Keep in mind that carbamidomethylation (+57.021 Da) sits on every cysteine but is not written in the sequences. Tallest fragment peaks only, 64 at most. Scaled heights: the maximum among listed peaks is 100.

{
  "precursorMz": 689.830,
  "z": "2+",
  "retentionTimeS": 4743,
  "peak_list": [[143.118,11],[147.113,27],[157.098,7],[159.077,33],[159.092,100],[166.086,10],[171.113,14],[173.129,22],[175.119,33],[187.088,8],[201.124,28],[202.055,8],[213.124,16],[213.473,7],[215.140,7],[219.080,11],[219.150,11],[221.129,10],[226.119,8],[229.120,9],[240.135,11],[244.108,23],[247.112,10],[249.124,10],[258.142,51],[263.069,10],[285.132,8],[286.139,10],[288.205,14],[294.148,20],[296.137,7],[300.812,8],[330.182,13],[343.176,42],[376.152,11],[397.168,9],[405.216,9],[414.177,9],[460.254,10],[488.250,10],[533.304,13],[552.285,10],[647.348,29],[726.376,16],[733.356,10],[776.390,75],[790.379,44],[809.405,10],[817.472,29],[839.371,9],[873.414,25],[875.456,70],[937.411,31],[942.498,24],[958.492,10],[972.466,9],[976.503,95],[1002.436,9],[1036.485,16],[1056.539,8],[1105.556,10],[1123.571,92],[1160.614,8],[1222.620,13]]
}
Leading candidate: VGWVM(ox)GPDNIM(ox)K
ID confidence: 0.99
Calculated mass: 1377.6421 Da
Matched intensity: 25%
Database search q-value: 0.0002
From protein: Kynurenine--oxoglutarate transaminase 1 (Kyat1, Q08415)
Residues: 256-267
Ion assignments: immonium W at 159.092; y7 at 790.379; b3 at 343.176; y8 at 937.411; y1 at 147.113; y8-CH4SO at 873.414; y2 at 294.148; y7-CH4SO at 726.376; y9 at 1036.485; y6 at 733.356; b2 at 157.098

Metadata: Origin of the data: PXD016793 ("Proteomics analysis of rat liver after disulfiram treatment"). Sample source (organism): Rattus norvegicus. Sample conditions: strain: Sprague-Dawley; material: liver; treatment: none (standard diet alone); dose: 0 mg/kg body weight; medium: standard diet; time: 12 weeks. The digestion used trypsin. Instrument: Q Exactive; fragmentation: HCD.